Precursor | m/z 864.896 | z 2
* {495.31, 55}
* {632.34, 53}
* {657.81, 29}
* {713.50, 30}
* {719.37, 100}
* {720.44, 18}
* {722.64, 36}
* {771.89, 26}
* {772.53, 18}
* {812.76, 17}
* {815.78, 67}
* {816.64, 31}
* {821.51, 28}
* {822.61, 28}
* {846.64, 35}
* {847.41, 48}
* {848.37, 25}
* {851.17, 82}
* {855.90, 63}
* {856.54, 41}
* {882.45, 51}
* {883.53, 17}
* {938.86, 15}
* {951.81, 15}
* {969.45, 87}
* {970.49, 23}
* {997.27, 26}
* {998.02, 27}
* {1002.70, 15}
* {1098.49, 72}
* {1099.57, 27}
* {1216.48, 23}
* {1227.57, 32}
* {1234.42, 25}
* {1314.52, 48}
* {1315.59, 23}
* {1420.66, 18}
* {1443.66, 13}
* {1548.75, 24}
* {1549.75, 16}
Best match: VSVESEESYSHWQR[Label:13C(6)]
P(correct): 99%
Competing matches: n/a
Modified residues: a heavy SILAC label on R14
Chemical formula: C68[13C]6H107N21O27
Intensity explained: 71%
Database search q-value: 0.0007
Source protein: Sulfite oxidase, mitochondrial (Suox, Q8R086)
Protein positions: 385-398
Species: Mus musculus
Observed mass: 1727.777 Da
Stretches of unproven order: none
Peaks accounted for: y(3) = 495.31, y(4) = 632.34, y(10)(2+) = 657.81, y(5) = 719.37, y(5) 13C = 720.44, y(11)(2+) = 722.64, y(12)(2+) = 771.89, y(13)(2+) = 815.78, b(8) = 847.41, b(8) 13C = 848.37, parent-H2O(2+) = 855.90, y(6) = 882.45, y(6) 13C = 883.53, y(7) = 969.45, y(7) 13C = 970.49, y(8) = 1098.49, y(8) 13C = 1099.57, b(11)-H2O = 1216.48, y(9) = 1227.57, b(11) = 1234.42, y(10) = 1314.52, y(10) 13C = 1315.59, b(12) = 1420.66, y(11) = 1443.66, b(13) = 1548.75, b(13) 13C = 1549.75

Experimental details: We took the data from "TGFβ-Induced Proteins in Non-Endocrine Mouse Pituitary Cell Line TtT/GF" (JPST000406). This sample is of Mus musculus origin. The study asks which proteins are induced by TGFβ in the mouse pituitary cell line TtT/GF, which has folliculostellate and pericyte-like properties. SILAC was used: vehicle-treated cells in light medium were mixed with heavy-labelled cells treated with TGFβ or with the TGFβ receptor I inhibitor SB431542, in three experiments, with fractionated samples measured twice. Recorded for this sample: strain: TtT/GF; material: cultured cells; silac mix: vehicle (light) and TGFβ (heavy); fraction: fraction 5. Protein cleavage by trypsin. The experiment used LTQ Orbitrap as its mass spectrometer. The fragment scans are low resolution (about ±0.5 m/z).